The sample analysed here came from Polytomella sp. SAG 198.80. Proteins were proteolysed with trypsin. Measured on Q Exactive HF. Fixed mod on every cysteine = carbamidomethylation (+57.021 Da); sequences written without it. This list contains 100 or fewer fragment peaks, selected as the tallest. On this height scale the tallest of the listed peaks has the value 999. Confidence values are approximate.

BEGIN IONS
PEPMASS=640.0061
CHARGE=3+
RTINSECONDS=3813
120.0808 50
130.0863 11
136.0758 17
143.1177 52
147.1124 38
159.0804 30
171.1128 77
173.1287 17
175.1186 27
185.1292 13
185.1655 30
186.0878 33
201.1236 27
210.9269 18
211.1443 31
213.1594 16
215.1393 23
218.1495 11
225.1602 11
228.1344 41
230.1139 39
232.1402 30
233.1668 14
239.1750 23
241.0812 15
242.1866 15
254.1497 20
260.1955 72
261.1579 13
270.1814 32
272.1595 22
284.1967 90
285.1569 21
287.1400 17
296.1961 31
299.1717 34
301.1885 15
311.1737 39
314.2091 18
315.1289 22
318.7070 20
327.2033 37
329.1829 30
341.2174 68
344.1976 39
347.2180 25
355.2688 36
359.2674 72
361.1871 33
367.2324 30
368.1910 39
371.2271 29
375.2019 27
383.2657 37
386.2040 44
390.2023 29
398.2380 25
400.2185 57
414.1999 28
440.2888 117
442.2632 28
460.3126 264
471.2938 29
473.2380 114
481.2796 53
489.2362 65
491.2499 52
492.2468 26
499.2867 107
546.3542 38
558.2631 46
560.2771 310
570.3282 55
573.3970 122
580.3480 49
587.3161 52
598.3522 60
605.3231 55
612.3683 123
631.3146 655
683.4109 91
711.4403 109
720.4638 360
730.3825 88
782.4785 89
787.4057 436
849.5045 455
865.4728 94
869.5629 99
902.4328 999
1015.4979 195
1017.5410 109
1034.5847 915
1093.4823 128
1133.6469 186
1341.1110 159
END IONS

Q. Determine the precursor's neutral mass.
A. The value is 1916.996 Da, the product of (m/z − 1.00728) and 3.

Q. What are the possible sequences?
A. LSFSGLLNAIDGVAAQEGR - 99%

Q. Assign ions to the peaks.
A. 175.12 [y1] | 232.14 [y2] | 361.19 [y3] | 489.24 [y4] | 560.28 [y5] | 631.31 [y6] | 730.38 [y7] | 787.41 [y8] | 902.43 [y9] | 201.12 [b2] | 492.25 [b5] | 605.32 [b6] | 587.32 [b6-H2O] | 173.13 [a2] | 228.13 [internal-GVA] | 299.17 [internal-LNA] | 315.13 [internal-QEG] | 341.22 [internal-LLN] | 371.23 [internal-SGLL] | 398.24 [internal-GLLN] | 414.20 [internal-NAID] | 120.08 [imm(F)]
Probably co-isolated: VAIVGITGAVGQEFLTVLK [z=3] - 147.11 [y1] | 171.11 [b2] | 260.20 [y2] | 284.20 [b3] | 359.27 [y3] | 383.27 [b4] | 440.29 [b5] | 460.31 [y4] | 573.40 [y5] | 711.44 [b8] | 720.46 [y6] | 782.48 [b9] | 849.50 [y7] | 1034.58 [y9] | 1133.65 [y10]